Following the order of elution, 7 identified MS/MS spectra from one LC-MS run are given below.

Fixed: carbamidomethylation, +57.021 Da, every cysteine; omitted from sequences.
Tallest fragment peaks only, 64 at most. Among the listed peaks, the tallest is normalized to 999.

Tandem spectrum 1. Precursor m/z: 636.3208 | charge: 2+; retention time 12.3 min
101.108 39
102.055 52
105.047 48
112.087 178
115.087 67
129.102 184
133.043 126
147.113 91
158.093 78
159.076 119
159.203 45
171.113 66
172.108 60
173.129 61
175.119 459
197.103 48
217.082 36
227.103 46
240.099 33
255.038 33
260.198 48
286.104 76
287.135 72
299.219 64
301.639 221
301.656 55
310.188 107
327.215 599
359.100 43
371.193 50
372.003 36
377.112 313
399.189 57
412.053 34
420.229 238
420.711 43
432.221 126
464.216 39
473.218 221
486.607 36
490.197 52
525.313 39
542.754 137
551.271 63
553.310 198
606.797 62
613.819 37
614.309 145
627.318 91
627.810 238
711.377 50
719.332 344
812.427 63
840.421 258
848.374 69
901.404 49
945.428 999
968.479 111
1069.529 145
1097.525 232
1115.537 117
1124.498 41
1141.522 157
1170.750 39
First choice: IGRPEGTEQER (confidence 0.99)
Peak identities:
101.108 39 unassigned
102.055 52 immonium E
105.047 48 unassigned
112.087 178 immonium R-17
115.087 67 unassigned
129.102 184 unassigned
133.043 126 unassigned
147.113 91 unassigned
158.093 78 y1-17
159.076 119 int GT
159.203 45 unassigned
171.113 66 b2
172.108 60 unassigned
173.129 61 unassigned
175.119 459 y1
197.103 48 unassigned
217.082 36 unassigned
227.103 46 int PE
240.099 33 unassigned
255.038 33 unassigned
260.198 48 unassigned
286.104 76 unassigned
287.135 72 y2-17
299.219 64 a3
301.639 221 unassigned
301.656 55 unassigned
310.188 107 b3-17
327.215 599 b3
359.100 43 unassigned
371.193 50 unassigned
372.003 36 unassigned
377.112 313 unassigned
399.189 57 unassigned
412.053 34 unassigned
420.229 238 unassigned
420.711 43 b8^2
432.221 126 y3
464.216 39 y8-18^2
473.218 221 y8^2
486.607 36 unassigned
490.197 52 unassigned
525.313 39 a5
542.754 137 y9-17^2
551.271 63 y9^2
553.310 198 b5
606.797 62 unassigned
613.819 37 unassigned
614.309 145 unassigned
627.318 91 precursor-18^2
627.810 238 precursor-17^2
711.377 50 b7
719.332 344 y6
812.427 63 a8
840.421 258 b8
848.374 69 y7
901.404 49 unassigned
945.428 999 y8
968.479 111 b9
1069.529 145 a10
1097.525 232 b10
1115.537 117 unassigned
1124.498 41 unassigned
1141.522 157 y10-17
1170.750 39 unassigned

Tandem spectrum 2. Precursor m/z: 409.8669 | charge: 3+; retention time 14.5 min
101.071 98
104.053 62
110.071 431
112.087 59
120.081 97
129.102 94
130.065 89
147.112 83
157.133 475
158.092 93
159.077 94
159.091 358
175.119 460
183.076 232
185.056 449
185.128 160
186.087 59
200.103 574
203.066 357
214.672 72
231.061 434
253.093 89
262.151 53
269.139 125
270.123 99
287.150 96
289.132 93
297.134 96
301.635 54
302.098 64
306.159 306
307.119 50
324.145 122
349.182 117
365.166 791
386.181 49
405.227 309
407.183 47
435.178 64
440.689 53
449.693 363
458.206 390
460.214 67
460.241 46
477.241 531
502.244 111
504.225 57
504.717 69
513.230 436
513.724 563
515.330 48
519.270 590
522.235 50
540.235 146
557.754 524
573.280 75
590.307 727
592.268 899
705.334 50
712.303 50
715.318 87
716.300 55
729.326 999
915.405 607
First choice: IAQWHDQSSR (confidence 0.99)
Peak identities:
101.071 98 immonium Q
104.053 62 unassigned
110.071 431 immonium H
112.087 59 immonium R-17
120.081 97 unassigned
129.102 94 unassigned
130.065 89 unassigned
147.112 83 unassigned
157.133 475 a2
158.092 93 y1-17
159.077 94 unassigned
159.091 358 immonium W
175.119 460 y1
183.076 232 unassigned
185.056 449 unassigned
185.128 160 b2
186.087 59 unassigned
200.103 574 int AQ
203.066 357 unassigned
214.672 72 unassigned
231.061 434 unassigned
253.093 89 int HD
262.151 53 y2
269.139 125 unassigned
270.123 99 unassigned
287.150 96 unassigned
289.132 93 unassigned
297.134 96 unassigned
301.635 54 unassigned
302.098 64 unassigned
306.159 306 unassigned
307.119 50 unassigned
324.145 122 int WH
349.182 117 y3
365.166 791 y6^2
386.181 49 int AQW
405.227 309 unassigned
407.183 47 unassigned
435.178 64 unassigned
440.689 53 unassigned
449.693 363 y7-17^2
458.206 390 y7^2
460.214 67 y4-17
460.241 46 unassigned
477.241 531 y4
502.244 111 unassigned
504.225 57 unassigned
504.717 69 unassigned
513.230 436 y8-18^2
513.724 563 y8-17^2
515.330 48 unassigned
519.270 590 unassigned
522.235 50 y8^2
540.235 146 unassigned
557.754 524 y9^2
573.280 75 unassigned
590.307 727 unassigned
592.268 899 y5
705.334 50 unassigned
712.303 50 y6-17
715.318 87 unassigned
716.300 55 unassigned
729.326 999 y6
915.405 607 y7

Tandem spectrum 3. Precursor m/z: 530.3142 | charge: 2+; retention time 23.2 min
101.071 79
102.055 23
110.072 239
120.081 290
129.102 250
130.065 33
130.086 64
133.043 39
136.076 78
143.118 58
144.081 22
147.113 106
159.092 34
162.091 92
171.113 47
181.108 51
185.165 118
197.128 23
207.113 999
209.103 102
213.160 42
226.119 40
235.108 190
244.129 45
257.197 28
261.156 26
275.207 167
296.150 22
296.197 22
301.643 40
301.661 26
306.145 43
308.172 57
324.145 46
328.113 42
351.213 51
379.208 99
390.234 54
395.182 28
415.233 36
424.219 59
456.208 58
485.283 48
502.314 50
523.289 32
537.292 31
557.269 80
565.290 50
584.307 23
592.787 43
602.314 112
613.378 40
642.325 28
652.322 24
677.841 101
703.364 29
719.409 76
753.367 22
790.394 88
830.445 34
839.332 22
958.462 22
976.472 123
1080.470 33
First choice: LVQPVVYNK (confidence 0.90)
Peak identities:
101.071 79 immonium Q
102.055 23 unassigned
110.072 239 unassigned
120.081 290 unassigned
129.102 250 y1-18
130.065 33 unassigned
130.086 64 y1-17
133.043 39 unassigned
136.076 78 immonium Y
143.118 58 unassigned
144.081 22 unassigned
147.113 106 y1
159.092 34 unassigned
162.091 92 unassigned
171.113 47 unassigned
181.108 51 unassigned
185.165 118 a2
197.128 23 unassigned
207.113 999 unassigned
209.103 102 unassigned
213.160 42 b2
226.119 40 unassigned
235.108 190 unassigned
244.129 45 y2-17
257.197 28 unassigned
261.156 26 y2
275.207 167 unassigned
296.150 22 unassigned
296.197 22 unassigned
301.643 40 unassigned
301.661 26 unassigned
306.145 43 unassigned
308.172 57 unassigned
324.145 46 unassigned
328.113 42 unassigned
351.213 51 unassigned
379.208 99 unassigned
390.234 54 unassigned
395.182 28 unassigned
415.233 36 unassigned
424.219 59 y3
456.208 58 unassigned
485.283 48 unassigned
502.314 50 unassigned
523.289 32 y4
537.292 31 unassigned
557.269 80 unassigned
565.290 50 unassigned
584.307 23 unassigned
592.787 43 unassigned
602.314 112 unassigned
613.378 40 unassigned
642.325 28 unassigned
652.322 24 unassigned
677.841 101 unassigned
703.364 29 unassigned
719.409 76 y6
753.367 22 unassigned
790.394 88 unassigned
830.445 34 y7-17
839.332 22 unassigned
958.462 22 unassigned
976.472 123 unassigned
1080.470 33 unassigned
Likely also present: SFAVAHWSTPDDKK [z=3] - 235.108 = b2 | 275.207 = y2 | 306.145 = b3 | 390.234 = y3 | 602.314 = y5 | 703.364 = y6 | 790.394 = y7 | 976.472 = y8

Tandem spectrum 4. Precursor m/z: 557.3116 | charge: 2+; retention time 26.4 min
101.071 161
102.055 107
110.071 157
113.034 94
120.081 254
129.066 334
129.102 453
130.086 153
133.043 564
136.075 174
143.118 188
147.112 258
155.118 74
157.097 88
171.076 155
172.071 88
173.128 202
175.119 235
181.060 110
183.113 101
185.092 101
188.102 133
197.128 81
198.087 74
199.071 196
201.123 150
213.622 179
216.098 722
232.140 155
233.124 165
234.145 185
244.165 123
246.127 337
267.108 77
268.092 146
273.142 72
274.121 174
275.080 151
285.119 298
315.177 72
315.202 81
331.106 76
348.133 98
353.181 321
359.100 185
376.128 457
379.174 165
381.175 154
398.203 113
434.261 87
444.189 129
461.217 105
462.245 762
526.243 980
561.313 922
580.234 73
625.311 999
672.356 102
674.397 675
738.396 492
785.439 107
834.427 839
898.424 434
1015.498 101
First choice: VTQLELDAPK (confidence 0.90)
Peak identities:
101.071 161 immonium Q
102.055 107 immonium E
110.071 157 unassigned
113.034 94 unassigned
120.081 254 unassigned
129.066 334 unassigned
129.102 453 y1-18
130.086 153 y1-17
133.043 564 unassigned
136.075 174 unassigned
143.118 188 unassigned
147.112 258 y1
155.118 74 unassigned
157.097 88 unassigned
171.076 155 unassigned
172.071 88 unassigned
173.128 202 a2
175.119 235 unassigned
181.060 110 unassigned
183.113 101 b2-18
185.092 101 unassigned
188.102 133 unassigned
197.128 81 unassigned
198.087 74 unassigned
199.071 196 unassigned
201.123 150 b2
213.622 179 unassigned
216.098 722 unassigned
232.140 155 unassigned
233.124 165 unassigned
234.145 185 unassigned
244.165 123 y2
246.127 337 unassigned
267.108 77 unassigned
268.092 146 unassigned
273.142 72 unassigned
274.121 174 unassigned
275.080 151 unassigned
285.119 298 unassigned
315.177 72 unassigned
315.202 81 y3
331.106 76 unassigned
348.133 98 unassigned
353.181 321 unassigned
359.100 185 unassigned
376.128 457 unassigned
379.174 165 unassigned
381.175 154 unassigned
398.203 113 unassigned
434.261 87 unassigned
444.189 129 unassigned
461.217 105 unassigned
462.245 762 unassigned
526.243 980 unassigned
561.313 922 unassigned
580.234 73 unassigned
625.311 999 unassigned
672.356 102 y6
674.397 675 unassigned
738.396 492 unassigned
785.439 107 y7
834.427 839 unassigned
898.424 434 unassigned
1015.498 101 unassigned
Likely also present: TNCLVFM[+15.9949]GR [z=2] - 175.119 = y1 | 216.098 = b2 | 232.140 = y2 | 376.128 = b3 | 379.174 = y3 | 526.243 = y4 | 625.311 = y5 | 738.396 = y6 | 898.424 = y7

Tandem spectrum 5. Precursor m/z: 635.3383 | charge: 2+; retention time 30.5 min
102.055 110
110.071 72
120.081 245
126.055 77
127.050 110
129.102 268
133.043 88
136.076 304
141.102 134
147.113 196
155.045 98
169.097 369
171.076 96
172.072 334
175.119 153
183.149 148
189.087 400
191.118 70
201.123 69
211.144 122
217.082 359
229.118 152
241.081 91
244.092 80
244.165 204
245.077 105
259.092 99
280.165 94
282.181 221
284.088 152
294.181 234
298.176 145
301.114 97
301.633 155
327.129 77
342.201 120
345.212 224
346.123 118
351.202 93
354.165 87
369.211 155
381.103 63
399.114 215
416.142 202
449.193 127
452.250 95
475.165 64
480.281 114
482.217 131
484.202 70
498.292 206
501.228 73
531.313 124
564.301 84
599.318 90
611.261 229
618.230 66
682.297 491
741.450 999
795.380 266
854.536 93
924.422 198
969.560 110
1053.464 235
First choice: GNEDIPISVTPK (confidence 0.99)
Peak identities:
102.055 110 immonium E
110.071 72 unassigned
120.081 245 unassigned
126.055 77 unassigned
127.050 110 unassigned
129.102 268 y1-18
133.043 88 unassigned
136.076 304 unassigned
141.102 134 unassigned
147.113 196 y1
155.045 98 b2-17
169.097 369 unassigned
171.076 96 unassigned
172.072 334 b2
175.119 153 unassigned
183.149 148 unassigned
189.087 400 unassigned
191.118 70 unassigned
201.123 69 unassigned
211.144 122 unassigned
217.082 359 unassigned
229.118 152 unassigned
241.081 91 unassigned
244.092 80 unassigned
244.165 204 y2
245.077 105 unassigned
259.092 99 unassigned
280.165 94 int PIS-18
282.181 221 unassigned
284.088 152 b3-17
294.181 234 unassigned
298.176 145 int PIS
301.114 97 b3
301.633 155 unassigned
327.129 77 unassigned
342.201 120 unassigned
345.212 224 y3
346.123 118 unassigned
351.202 93 unassigned
354.165 87 unassigned
369.211 155 unassigned
381.103 63 unassigned
399.114 215 b4-17
416.142 202 b4
449.193 127 unassigned
452.250 95 unassigned
475.165 64 unassigned
480.281 114 unassigned
482.217 131 unassigned
484.202 70 unassigned
498.292 206 int PISVT
501.228 73 unassigned
531.313 124 y5
564.301 84 unassigned
599.318 90 unassigned
611.261 229 unassigned
618.230 66 unassigned
682.297 491 unassigned
741.450 999 y7
795.380 266 unassigned
854.536 93 y8
924.422 198 unassigned
969.560 110 y9
1053.464 235 unassigned
Likely also present: SEEELAECFR [z=2] - 175.119 = y1 | 217.082 = b2 | 346.123 = b3 | 475.165 = b4 | 482.217 = y3 | 611.261 = y4 | 682.297 = y5 | 795.380 = y6 | 924.422 = y7 | 1053.464 = y8

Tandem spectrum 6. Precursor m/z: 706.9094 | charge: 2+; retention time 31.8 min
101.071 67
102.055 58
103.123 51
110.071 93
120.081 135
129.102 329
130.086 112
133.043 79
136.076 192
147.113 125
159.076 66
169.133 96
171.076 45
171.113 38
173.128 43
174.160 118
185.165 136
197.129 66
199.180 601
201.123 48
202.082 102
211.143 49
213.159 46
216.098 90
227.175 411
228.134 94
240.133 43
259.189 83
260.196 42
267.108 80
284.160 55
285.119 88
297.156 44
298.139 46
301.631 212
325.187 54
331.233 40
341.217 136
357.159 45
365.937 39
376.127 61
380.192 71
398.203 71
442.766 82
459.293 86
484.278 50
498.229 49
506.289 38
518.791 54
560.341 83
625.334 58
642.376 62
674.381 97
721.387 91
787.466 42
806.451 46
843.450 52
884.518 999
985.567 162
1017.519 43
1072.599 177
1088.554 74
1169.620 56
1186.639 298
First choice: ILNSTPLNTGAALK (confidence 0.99)
Peak identities:
101.071 67 unassigned
102.055 58 unassigned
103.123 51 unassigned
110.071 93 unassigned
120.081 135 unassigned
129.102 329 y1-18
130.086 112 y1-17
133.043 79 unassigned
136.076 192 unassigned
147.113 125 y1
159.076 66 int TG
169.133 96 unassigned
171.076 45 unassigned
171.113 38 unassigned
173.128 43 unassigned
174.160 118 unassigned
185.165 136 unassigned
197.129 66 unassigned
199.180 601 a2
201.123 48 unassigned
202.082 102 int NS
211.143 49 int PL
213.159 46 unassigned
216.098 90 int NT
227.175 411 b2
228.134 94 int LN
240.133 43 unassigned
259.189 83 unassigned
260.196 42 y2
267.108 80 unassigned
284.160 55 unassigned
285.119 88 unassigned
297.156 44 unassigned
298.139 46 unassigned
301.631 212 unassigned
325.187 54 int PLN
331.233 40 y3
341.217 136 b3
357.159 45 unassigned
365.937 39 unassigned
376.127 61 unassigned
380.192 71 unassigned
398.203 71 unassigned
442.766 82 y9^2
459.293 86 y5
484.278 50 y10-18^2
498.229 49 unassigned
506.289 38 unassigned
518.791 54 unassigned
560.341 83 y6
625.334 58 unassigned
642.376 62 unassigned
674.381 97 y7
721.387 91 unassigned
787.466 42 y8
806.451 46 unassigned
843.450 52 unassigned
884.518 999 y9
985.567 162 y10
1017.519 43 unassigned
1072.599 177 y11
1088.554 74 unassigned
1169.620 56 y12-17
1186.639 298 y12

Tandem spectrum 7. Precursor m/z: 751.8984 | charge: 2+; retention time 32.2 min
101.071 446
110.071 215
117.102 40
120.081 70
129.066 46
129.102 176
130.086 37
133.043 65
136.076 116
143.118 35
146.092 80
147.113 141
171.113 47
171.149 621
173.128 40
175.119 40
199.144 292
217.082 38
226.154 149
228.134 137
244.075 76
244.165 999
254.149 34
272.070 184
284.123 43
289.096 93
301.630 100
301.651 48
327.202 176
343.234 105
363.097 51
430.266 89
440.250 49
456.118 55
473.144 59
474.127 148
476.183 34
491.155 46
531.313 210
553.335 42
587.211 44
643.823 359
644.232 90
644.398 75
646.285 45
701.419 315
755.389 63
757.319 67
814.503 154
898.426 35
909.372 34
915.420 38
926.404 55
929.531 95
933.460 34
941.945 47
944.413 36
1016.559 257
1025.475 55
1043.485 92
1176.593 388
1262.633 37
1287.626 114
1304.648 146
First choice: VVQCSDLGLTSVPK (confidence 0.99)
Peak identities:
101.071 446 immonium Q
110.071 215 unassigned
117.102 40 unassigned
120.081 70 unassigned
129.066 46 unassigned
129.102 176 y1-18
130.086 37 y1-17
133.043 65 immonium C(cam)
136.076 116 unassigned
143.118 35 int LG-28
146.092 80 unassigned
147.113 141 y1
171.113 47 int LG
171.149 621 a2
173.128 40 unassigned
175.119 40 unassigned
199.144 292 b2
217.082 38 unassigned
226.154 149 y2-18
228.134 137 int VQ
244.075 76 unassigned
244.165 999 y2
254.149 34 unassigned
272.070 184 unassigned
284.123 43 unassigned
289.096 93 int QC
301.630 100 unassigned
301.651 48 unassigned
327.202 176 b3
343.234 105 y3
363.097 51 int CSD
430.266 89 y4
440.250 49 unassigned
456.118 55 unassigned
473.144 59 unassigned
474.127 148 unassigned
476.183 34 int CSDL
491.155 46 int QCSD
531.313 210 y5
553.335 42 unassigned
587.211 44 unassigned
643.823 359 y12-18^2
644.232 90 unassigned
644.398 75 y6
646.285 45 unassigned
701.419 315 y7
755.389 63 unassigned
757.319 67 unassigned
814.503 154 y8
898.426 35 unassigned
909.372 34 unassigned
915.420 38 unassigned
926.404 55 unassigned
929.531 95 y9
933.460 34 unassigned
941.945 47 unassigned
944.413 36 unassigned
1016.559 257 y10
1025.475 55 unassigned
1043.485 92 unassigned
1176.593 388 y11
1262.633 37 unassigned
1287.626 114 y12-17
1304.648 146 y12

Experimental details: Biological source: Xenopus laevis. Conditions of this sample: material: calvaria bone (frontoparietal); time: stage NF60 (metamorphic tadpole). The protein sample was treated with trypsin for digestion. These are HCD spectra acquired on Q Exactive HF-X.